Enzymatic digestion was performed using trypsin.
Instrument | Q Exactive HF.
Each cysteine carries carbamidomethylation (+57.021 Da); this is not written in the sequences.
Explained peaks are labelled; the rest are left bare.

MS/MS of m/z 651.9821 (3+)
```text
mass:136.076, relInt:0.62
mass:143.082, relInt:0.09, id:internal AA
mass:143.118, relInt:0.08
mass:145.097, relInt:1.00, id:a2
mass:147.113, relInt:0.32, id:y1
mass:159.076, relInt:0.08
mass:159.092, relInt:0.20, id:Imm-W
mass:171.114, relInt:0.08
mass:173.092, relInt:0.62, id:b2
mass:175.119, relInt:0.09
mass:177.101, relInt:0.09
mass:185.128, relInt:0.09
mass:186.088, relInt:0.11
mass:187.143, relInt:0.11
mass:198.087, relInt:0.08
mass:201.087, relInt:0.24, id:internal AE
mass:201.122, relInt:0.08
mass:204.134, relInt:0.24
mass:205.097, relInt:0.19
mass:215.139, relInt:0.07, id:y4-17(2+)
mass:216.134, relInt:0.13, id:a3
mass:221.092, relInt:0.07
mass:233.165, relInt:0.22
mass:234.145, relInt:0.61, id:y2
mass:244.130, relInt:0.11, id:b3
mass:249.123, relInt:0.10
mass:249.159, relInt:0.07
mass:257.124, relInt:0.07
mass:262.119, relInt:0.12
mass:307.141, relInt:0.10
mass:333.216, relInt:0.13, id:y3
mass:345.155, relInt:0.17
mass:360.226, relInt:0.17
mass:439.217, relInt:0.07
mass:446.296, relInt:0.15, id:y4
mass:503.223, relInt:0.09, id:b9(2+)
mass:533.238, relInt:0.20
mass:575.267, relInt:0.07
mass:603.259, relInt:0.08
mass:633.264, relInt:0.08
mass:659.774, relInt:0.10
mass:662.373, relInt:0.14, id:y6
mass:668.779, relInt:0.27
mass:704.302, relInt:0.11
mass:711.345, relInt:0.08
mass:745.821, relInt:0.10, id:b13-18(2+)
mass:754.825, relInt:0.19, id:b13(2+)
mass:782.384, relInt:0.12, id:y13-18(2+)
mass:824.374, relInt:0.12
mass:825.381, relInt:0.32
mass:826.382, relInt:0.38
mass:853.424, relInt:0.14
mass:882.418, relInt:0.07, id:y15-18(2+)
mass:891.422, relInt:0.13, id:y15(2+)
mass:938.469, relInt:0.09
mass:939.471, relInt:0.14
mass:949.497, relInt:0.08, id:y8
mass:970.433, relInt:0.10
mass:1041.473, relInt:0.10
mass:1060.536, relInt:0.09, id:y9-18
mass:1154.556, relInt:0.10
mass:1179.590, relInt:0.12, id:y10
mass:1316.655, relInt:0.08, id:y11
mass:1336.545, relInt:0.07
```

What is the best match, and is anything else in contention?
TAAEQHHTQ[Deamidated]TWTDLVSK
P(correct): 95%

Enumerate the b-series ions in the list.
b2, b3, b9 and b13.